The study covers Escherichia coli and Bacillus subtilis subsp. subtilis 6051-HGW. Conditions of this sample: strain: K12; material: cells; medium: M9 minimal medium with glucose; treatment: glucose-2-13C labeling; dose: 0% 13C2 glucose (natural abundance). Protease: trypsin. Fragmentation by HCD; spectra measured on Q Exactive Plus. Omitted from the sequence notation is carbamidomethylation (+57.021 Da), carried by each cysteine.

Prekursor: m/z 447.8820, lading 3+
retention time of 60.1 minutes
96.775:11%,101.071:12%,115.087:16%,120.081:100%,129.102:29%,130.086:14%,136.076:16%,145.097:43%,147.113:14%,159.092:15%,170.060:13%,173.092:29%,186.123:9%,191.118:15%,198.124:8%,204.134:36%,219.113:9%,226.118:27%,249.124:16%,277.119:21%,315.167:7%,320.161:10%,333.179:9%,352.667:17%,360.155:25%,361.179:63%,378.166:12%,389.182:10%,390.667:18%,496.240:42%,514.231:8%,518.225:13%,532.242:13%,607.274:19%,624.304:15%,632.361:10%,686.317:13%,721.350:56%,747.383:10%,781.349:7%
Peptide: TAFETAPQYEGK [high]
Modifications: none | Formula: C60H88N14O21 | Calculated monoisotopic mass: 1340.6248 Da | Mass error: -0.5 ppm | Intensity explained: 85% | Backbone bonds with an ion: 8 of 11 | Protein: Ketol-acid reductoisomerase (NADP(+)) (ilvC, P58256) | Taxon: Escherichia coli | Neutral mass: 1340.624 Da | Order taken from the database: T1-A2, E4-A6
Fragment ions:
* 101.071 = imm Q
* 120.081 = imm F
* 129.102 = y1-H2O+
* 130.086 = y1-NH3+
* 136.076 = imm Y
* 145.097 = a2+
* 147.113 = y1+
* 173.092 = b2+
* 186.123 = y2-H2O+
* 191.118 = int AF-CO
* 198.124 = int PQ-CO
* 204.134 = y2+
* 219.113 = int AF
* 226.118 = int PQ
* 249.124 = int FE-CO
* 277.119 = int FE
* 315.167 = y3-H2O+
* 320.161 = b3+
* 333.179 = y3+
* 352.667 = y6-NH3++
* 360.155 = int FET-H2O
* 361.179 = y6++
* 378.166 = int FET
* 389.182 = int PQY
* 496.240 = y4+
* 518.225 = int PQYE
* 532.242 = b5-H2O+
* 607.274 = y5-NH3+
* 624.304 = y5+
* 721.350 = y6+